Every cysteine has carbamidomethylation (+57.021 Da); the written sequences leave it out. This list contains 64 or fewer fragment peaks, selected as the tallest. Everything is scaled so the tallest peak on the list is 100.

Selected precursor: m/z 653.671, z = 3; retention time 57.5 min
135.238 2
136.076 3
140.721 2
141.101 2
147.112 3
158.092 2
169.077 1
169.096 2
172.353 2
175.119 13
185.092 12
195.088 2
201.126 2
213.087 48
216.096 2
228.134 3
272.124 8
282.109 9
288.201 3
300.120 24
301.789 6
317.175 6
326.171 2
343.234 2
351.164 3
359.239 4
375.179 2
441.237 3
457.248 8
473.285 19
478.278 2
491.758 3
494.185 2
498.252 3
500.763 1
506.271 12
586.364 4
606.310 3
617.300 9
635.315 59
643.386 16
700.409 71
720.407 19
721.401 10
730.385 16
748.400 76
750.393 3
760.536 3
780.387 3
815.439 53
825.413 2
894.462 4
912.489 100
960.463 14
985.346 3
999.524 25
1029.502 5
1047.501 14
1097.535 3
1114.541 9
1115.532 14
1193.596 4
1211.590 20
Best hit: HGPTLELPDSPDGGINALR
Assignment confidence: 99%
Modified residues: none | Theoretical neutral mass: 1957.9858 Da | Intensity explained: 88% | Cleavages seen: 15 of 18 | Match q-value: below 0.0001 | From protein: Uncharacterized protein (SMACR_04113, A0A8S8ZDH4) | Location: 445-463 | Taxon: Sordaria macrospora | Precursor neutral mass: 1957.991 Da | Order not shown by the fragments: H1-G2, P3-L5
Matched peaks:
m/z 158.092: y_1-NH3
m/z 175.119: y_1
m/z 185.092: int. SP
m/z 195.088: b_2
m/z 213.087: int. PD
m/z 228.134: int. IN
m/z 282.109: int. PDS-H2O
m/z 288.201: y_2
m/z 300.120: int. PDS
m/z 326.171: int. LPD
m/z 359.239: y_3
m/z 375.179: b_4-H2O
m/z 441.237: int. PTLE
m/z 473.285: y_4
m/z 478.278: a_5
m/z 491.758: y_10-NH3++
m/z 506.271: b_5
m/z 586.364: y_5
m/z 606.310: y_12++
m/z 617.300: b_6-H2O
m/z 635.315: b_6
m/z 643.386: y_6
m/z 700.409: y_7
m/z 720.407: a_7
m/z 730.385: b_7-H2O
m/z 748.400: b_7
m/z 815.439: y_8
m/z 825.413: y_16-H2O++
m/z 894.462: y_9-H2O
m/z 912.489: y_9
m/z 960.463: b_9
m/z 999.524: y_10
m/z 1029.502: b_10-H2O
m/z 1047.501: b_10
m/z 1097.535: y_11-NH3
m/z 1114.541: y_11
m/z 1193.596: y_12-H2O
m/z 1211.590: y_12

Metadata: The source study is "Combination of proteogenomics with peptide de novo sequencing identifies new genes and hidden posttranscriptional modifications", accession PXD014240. Biological source: Sordaria macrospora. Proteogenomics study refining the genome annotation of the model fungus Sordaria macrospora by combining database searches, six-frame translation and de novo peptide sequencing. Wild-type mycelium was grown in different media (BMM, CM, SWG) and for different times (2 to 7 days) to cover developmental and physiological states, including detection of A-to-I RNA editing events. Sample conditions: strain: R19027 (wild type); genotype: wild type; genome: PRJNA391581; material: mycelium; time: 7 days; medium: BMM liquid medium; method: trypsin digestion, pH 8. Protease for the digest: trypsin.